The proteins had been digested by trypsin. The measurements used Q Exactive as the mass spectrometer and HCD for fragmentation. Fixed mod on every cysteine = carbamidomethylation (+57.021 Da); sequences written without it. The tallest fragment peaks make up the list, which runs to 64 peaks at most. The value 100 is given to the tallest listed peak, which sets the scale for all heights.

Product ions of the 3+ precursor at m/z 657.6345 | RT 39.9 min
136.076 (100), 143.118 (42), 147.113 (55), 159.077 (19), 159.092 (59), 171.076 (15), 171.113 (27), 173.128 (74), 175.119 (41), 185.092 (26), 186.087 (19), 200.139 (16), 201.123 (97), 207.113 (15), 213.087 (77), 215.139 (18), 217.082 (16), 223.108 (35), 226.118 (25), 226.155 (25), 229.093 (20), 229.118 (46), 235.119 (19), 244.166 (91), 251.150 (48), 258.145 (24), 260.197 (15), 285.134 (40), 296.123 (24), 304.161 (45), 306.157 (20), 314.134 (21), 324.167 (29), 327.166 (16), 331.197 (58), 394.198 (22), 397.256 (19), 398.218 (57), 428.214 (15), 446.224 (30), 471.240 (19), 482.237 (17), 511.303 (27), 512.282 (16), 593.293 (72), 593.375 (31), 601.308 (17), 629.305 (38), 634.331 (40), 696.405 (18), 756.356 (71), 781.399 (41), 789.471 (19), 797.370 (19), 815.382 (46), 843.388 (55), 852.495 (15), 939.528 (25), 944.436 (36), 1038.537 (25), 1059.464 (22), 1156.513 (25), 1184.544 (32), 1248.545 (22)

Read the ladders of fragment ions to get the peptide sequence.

The neutral mass is 1969.882 Da for the 3+ precursor at m/z 657.6345.

From the C-terminus, the y series, with water plus one proton (19.018) as its origin:
y1 147.113: +128.095 = K
y2 244.166: +97.053 = P
y3 331.197: +87.031 = S
y4 446.224: +115.027 = D
y5 593.293: +147.069 = F
y6 756.356: +163.063 = Y
y7 843.388: +87.032 = S
y8 944.436: +101.048 = T
y9 1059.464: +115.028 = D
y10 1156.513: +97.049 = P
From the last y ion to the intact peptide (MH+): 814.38 = a gap of unknown composition

b series, reading in from the N-terminus, initial value a proton (1.007):
b2 159.077: +158.070 = a gap that could be A + S, or G + T
b(n) 482.237: +323.160 = a gap of unknown composition
b(n) 629.305: +147.068 = F
b(n) 815.382: +186.077 = W

Together the steps give (158.070 Da)(323.160 Da)FWPDTSYFDSPK, with each open stretch written as its mass.

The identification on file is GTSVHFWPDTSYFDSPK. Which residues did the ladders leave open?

GT accounts for the 158.070 gap (calc. 158.069).
SVH accounts for the 323.160 gap (calc. 323.159).
The whole peptide comes to 1969.885 Da, against 1969.882 measured.

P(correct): 99%
Assignments: y1 at 147.113 | y2 at 244.166 | y3 at 331.197 | y4 at 446.224 | y5 at 593.293 | y6 at 756.356 | y7 at 843.388 | y8 at 944.436 | y9 at 1059.464 | y10 at 1156.513 | b2 at 159.077 | b5 at 482.237 | b6 at 629.305 | b7 at 815.382 | y2-H2O at 226.155 | y4-H2O at 428.214 | b4-H2O at 327.166 | b7-H2O at 797.370 | a6 at 601.308 | int PDT-H2O at 296.123 | int SVH-H2O at 306.157 | int PDT at 314.134 | int SVH at 324.167 | immonium Y at 136.076 | immonium W at 159.092